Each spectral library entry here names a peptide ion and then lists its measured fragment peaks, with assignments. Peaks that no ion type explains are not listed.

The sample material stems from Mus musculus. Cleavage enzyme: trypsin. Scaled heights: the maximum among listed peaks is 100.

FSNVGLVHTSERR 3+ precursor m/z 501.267
110.071	7	imm. H
120.081	100	imm. F
158.092	3	y1-NH3
175.119	52	y1
202.082	4	internal-SN
207.113	20	a2
235.107	9	b2
331.220	5	y2
349.150	4	b3
393.204	6	y6^2+
442.740	5	y7^2+
499.281	4	y8^2+
518.791	3	y9-H2O^2+
519.279	3	y9-NH3^2+
527.790	40	y9^2+
577.327	15	y10^2+
625.831	8	y11-NH3^2+
631.317	3	y5-NH3
634.346	29	y11^2+
668.859	5	y12-H2O^2+
669.355	8	y12-NH3^2+
677.863	32	y12^2+
678.363	37	y12^2+ 13C
768.377	4	y6-NH3
785.398	3	y6
Match confidence: 99%

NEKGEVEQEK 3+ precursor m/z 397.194
101.071	8	imm. Q
102.055	63	imm. E
129.102	83	y1-H2O
130.086	26	y1-NH3
147.113	46	y1
159.076	7	internal-GE-CO
187.071	17	internal-GE
216.099	9	a2
240.097	27	internal-EQ-H2O
244.093	5	b2
258.108	13	internal-EQ
258.144	36	y2-H2O
268.129	23	internal-GEV-H2O
276.155	25	y2
286.139	8	internal-GEV
315.165	10	internal-EKG
355.161	10	b3-NH3
386.203	33	y3-H2O
387.187	59	y3-NH3
404.214	29	y3
412.181	12	b4-NH3
465.233	7	y8-NH3^2+
473.745	14	y8^2+
515.246	100	y4-H2O
529.258	8	y9-H2O^2+
533.256	79	y4
541.223	11	b5-NH3
558.250	25	b5
632.324	25	y5
657.321	6	b6
800.378	7	y7-H2O
818.388	27	y7
Match confidence: 99%

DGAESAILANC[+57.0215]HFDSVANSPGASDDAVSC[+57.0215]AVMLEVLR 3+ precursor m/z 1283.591
155.081	6	internal-PG
173.056	9	b2
175.119	15	y1
226.119	7	internal-PGA
244.092	14	b3
258.109	5	internal-GAE
288.202	10	y2
313.151	7	internal-SPGA
373.135	9	b4
387.271	19	y3
428.176	12	internal-PGASD
460.164	6	b5
513.193	23	b6-H2O
516.313	24	y4
531.204	29	b6
543.204	14	internal-PGASDD
626.277	10	b7-H2O
629.398	21	y5
644.287	22	b7
757.371	10	b8
760.438	42	y6
828.407	7	b9
859.511	19	y7
930.545	18	y8
936.456	8	y18-H2O^2+
945.458	65	y18^2+
988.974	9	y19^2+
1090.573	24	y9
1177.606	100	y10
1276.673	29	y11
1347.711	21	y12
1462.736	14	y13
1501.646	6	b14
1577.758	12	y14
1603.235	6	y30^2+
1664.795	20	y15
1669.715	6	b16-H2O
1687.729	7	b16
1758.781	7	b17
1792.850	6	y17
1889.917	19	y18
1959.860	7	b19
Match confidence: 99%

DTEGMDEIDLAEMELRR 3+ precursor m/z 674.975
102.055	18	imm. E
104.053	8	imm. M
175.119	25	y1
189.087	46	a2
199.071	36	b2-H2O
217.082	22	b2
328.114	16	b3-H2O
509.279	54	y8^2+
566.794	14	y9^2+
623.334	25	y10^2+
678.850	11	y11-H2O^2+
687.854	44	y11^2+
704.382	7	y5
745.369	51	y12^2+
810.888	24	y13^2+
839.401	100	y14^2+
887.439	7	y7-NH3
894.918	22	y15-H2O^2+
903.922	49	y15^2+
1115.545	8	y9-NH3
Match confidence: 99%

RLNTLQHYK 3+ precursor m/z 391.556
101.071	24	imm. Q
110.072	78	imm. H
129.102	100	y1-H2O
130.086	43	y1-NH3
136.076	98	imm. Y
147.113	57	y1
270.192	27	b2
310.176	28	y2
384.235	52	b3
429.187	10	internal-QHY
447.235	27	y3
457.288	39	a4
467.273	18	b4-H2O
485.283	93	b4
575.288	31	y4
598.370	12	b5
726.430	13	b6
Match confidence: 99%

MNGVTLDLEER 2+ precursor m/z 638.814
102.055	8	imm. E
104.053	32	imm. M
175.119	33	y1
229.064	8	b2-NH3
246.090	20	b2
271.141	7	internal-NGV
285.100	6	b3-H2O
303.112	40	b3
304.160	13	y2
312.154	18	internal-TLD-H2O
330.164	7	internal-TLD
546.290	27	y4
661.315	30	y5
774.399	25	y6
875.446	100	y7
974.519	16	y8
1031.536	44	y9
1145.577	12	y10
Match confidence: 99%